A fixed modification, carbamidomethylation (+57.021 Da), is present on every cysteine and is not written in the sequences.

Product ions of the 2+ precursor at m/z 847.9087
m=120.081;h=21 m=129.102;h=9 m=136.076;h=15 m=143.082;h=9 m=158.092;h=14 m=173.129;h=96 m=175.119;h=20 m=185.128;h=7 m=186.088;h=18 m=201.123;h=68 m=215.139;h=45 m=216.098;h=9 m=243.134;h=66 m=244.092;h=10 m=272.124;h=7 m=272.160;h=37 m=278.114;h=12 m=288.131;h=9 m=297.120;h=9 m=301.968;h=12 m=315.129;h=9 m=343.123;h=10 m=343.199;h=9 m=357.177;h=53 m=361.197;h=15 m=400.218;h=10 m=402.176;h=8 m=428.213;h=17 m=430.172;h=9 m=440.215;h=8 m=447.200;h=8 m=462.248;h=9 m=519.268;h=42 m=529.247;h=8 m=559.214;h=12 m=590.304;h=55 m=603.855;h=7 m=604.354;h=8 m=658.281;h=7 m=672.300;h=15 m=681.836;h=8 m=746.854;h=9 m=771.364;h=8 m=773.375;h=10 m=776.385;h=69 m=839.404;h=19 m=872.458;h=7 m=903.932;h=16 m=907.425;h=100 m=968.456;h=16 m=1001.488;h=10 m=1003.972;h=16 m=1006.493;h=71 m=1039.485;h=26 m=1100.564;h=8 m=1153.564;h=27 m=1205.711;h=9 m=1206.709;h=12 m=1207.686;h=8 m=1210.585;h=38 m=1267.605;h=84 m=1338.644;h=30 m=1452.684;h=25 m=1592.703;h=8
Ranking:
* IENAGGFVMWAGTWR, probability 0.99
Modifications: none; Calculated monoisotopic mass: 1693.8035 Da; Intensity explained: 63%; Bonds covered: 13 of 14; Neutral mass: 1693.803 Da; Order not shown by the fragments: I1-E2
Assignments: imm. F (120.081); y1-17 (158.092); y1 (175.119); internal-NA (186.088); a2 (215.139); internal-EN-28 (216.098); b2 (243.134); internal-EN (244.092); internal-ENA-18 (297.120); internal-ENA (315.129); b3 (357.177); y2 (361.197); a4 (400.218); b4 (428.213); y3 (462.248); y4 (519.268); y5 (590.304); b7-17 (672.300); b8-17 (771.364); y6 (776.385); precursor-17^2+ (839.404); y7 (907.425); y8 (1006.493); y9 (1153.564); y10 (1210.585); y11 (1267.605); y12 (1338.644); y13 (1452.684)

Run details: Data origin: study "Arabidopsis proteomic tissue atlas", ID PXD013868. Sample origin: Arabidopsis thaliana. Recorded for this sample: strain: Columbia-0; genotype: wild type. Protease for the digest: trypsin. The fragmentation method was HCD, and the measurements were made on Q Exactive HF.